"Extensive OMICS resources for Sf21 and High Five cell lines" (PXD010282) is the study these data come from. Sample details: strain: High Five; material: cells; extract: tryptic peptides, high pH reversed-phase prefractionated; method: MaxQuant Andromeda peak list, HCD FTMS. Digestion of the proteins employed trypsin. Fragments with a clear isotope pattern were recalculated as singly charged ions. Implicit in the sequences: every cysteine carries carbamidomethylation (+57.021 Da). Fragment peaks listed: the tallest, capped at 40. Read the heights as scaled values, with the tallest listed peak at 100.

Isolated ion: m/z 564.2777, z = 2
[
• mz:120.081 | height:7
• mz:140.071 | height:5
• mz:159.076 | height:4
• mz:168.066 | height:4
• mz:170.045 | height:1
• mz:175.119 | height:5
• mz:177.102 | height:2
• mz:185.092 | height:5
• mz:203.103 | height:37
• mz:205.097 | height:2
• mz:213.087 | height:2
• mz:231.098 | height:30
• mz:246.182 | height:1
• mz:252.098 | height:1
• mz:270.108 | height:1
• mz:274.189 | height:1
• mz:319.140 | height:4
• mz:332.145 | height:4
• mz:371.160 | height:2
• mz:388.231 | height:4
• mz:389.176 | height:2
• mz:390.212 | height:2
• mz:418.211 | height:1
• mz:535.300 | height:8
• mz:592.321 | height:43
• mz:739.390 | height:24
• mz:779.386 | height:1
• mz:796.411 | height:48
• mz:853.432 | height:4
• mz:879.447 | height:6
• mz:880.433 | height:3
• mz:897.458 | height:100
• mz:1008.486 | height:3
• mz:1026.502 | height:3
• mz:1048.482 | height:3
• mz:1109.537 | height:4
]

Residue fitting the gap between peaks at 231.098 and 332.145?
The difference is 101.047, which corresponds to threonine (T), residue mass 101.048.

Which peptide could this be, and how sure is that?
TETGFGFNVR (very high)

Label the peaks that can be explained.
Imm-F 120.081
TG internal 159.076
y1 175.119
GF-28 internal 177.102
a2 203.103
GF internal 205.097
b2-18 213.087
b2 231.098
y2 274.189
GFN internal 319.140
b3 332.145
b4-18 371.160
y3 388.231
GFNV internal 418.211
y4 535.300
y5 592.321
y6 739.390
y7-17 779.386
y7 796.411
y8-18 879.447
y8-17 880.433
y8 897.458
y9-18 1008.486
y9 1026.502

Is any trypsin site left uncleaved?
It has none.